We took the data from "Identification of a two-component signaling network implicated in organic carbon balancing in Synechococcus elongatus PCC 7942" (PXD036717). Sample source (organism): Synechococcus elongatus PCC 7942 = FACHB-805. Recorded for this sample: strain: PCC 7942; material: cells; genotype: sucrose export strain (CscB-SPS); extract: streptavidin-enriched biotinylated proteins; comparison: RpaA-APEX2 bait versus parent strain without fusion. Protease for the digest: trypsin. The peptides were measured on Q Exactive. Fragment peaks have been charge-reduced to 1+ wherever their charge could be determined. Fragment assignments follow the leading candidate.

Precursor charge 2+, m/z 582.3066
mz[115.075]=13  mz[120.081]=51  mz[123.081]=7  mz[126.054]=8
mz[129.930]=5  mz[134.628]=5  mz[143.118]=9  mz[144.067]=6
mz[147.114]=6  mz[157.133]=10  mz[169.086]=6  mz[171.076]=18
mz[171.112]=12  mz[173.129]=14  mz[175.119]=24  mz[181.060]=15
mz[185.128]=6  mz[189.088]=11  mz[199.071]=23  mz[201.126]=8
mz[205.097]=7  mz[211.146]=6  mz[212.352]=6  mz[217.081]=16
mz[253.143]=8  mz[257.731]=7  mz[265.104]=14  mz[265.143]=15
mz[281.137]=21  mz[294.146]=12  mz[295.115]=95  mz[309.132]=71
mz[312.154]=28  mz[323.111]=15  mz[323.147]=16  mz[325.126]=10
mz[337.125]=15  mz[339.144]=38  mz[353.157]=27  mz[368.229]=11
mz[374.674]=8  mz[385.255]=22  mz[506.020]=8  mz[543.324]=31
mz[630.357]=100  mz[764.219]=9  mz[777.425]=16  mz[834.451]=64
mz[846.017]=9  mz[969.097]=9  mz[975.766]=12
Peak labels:
175.119	y1
385.255	y3
543.324	y5
630.357	y6
777.425	y7
834.451	y8
217.081	b2
368.229	y3-NH3
199.071	b2-H2O
312.154	b3-H2O
189.088	a2
143.118	internal-LG-CO
171.112	internal-LG
205.097	internal-GF
211.146	internal-PI
120.081	immonium F
Interpretation: ESLGFSGTPIR
Probability correct: 0.99
Mods: none
Precursor mass error: +0.4 ppm
Share of listed intensity explained: 44%
Bond coverage: 7 of 10
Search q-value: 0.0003
Measured neutral mass: 1162.599 Da
Order taken from the database: E1-S2, G7-T8, P9-I10